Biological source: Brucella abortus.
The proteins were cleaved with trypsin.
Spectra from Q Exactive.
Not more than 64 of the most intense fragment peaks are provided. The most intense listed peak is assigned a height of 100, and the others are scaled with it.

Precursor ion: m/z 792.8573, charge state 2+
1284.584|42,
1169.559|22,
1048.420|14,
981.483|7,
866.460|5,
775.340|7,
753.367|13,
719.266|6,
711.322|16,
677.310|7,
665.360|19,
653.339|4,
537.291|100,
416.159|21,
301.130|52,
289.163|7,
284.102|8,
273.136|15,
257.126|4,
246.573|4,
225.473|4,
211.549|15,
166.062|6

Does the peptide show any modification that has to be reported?
No, there is none to report.

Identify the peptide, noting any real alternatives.
1. YHDSTDITDPHQR (0.99)

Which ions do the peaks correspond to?
273.136 a2 | 301.130 b2 | 416.159 b3 | 537.291 y4 | 711.322 y12++ | 719.266 b6 | 753.367 y6 | 981.483 y8 | 1048.420 b9 | 1169.559 y10 | 1284.584 y11

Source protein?
Citrate synthase (gltA, Q57CZ1), residues 146 to 158.

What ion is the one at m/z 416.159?
The peak at m/z 416.159 comes from b3, that is, the first 3 residues (YHD), charge 1+.

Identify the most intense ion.
It is y4 at m/z 537.291: the last 4 residues (PHQR), charge 1+.